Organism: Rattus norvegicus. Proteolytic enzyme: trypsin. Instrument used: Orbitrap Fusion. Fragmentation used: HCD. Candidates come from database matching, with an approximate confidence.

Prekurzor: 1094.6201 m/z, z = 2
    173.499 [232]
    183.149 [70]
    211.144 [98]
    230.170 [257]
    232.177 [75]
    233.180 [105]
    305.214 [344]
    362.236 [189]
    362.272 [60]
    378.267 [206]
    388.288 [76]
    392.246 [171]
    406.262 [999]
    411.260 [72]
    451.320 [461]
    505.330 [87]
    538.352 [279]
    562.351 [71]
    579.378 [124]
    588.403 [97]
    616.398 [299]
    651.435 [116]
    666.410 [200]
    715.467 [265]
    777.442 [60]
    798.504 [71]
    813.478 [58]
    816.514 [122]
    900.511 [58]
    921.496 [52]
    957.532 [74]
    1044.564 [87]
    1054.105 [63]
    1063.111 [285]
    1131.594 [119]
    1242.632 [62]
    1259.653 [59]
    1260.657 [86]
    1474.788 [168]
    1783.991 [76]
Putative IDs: {"[+304.2071]-TPLVTIQSSGSFSQK[+304.2071]": "90%"}
Calculated mass: 2187.2396 Da; Intensity explained: 64%; Backbone bonds with an ion: 13 of 14; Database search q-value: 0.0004; Species: Rattus norvegicus; Neutral mass: 2187.226 Da; Stretches of unproven order: P2-L3
Fragment assignments: internal PL-CO at 183.149 | internal PL at 211.144 | cleaved tag at 305.214 | a_1 at 378.267 | b_1 at 406.262 | internal PLVT at 411.260 | y_1 at 451.320 | y_2-NH3 at 562.351 | y_2 at 579.378 | a_3 at 588.403 | b_3 at 616.398 | y_3 at 666.410 | b_4 at 715.467 | b_5-H2O at 798.504 | y_4 at 813.478 | b_5 at 816.514 | y_5 at 900.511 | y_6 at 957.532 | y_7 at 1044.564 | y_8 at 1131.594 | y_9-NH3 at 1242.632 | y_9 at 1259.653 | y_9 M+1 at 1260.657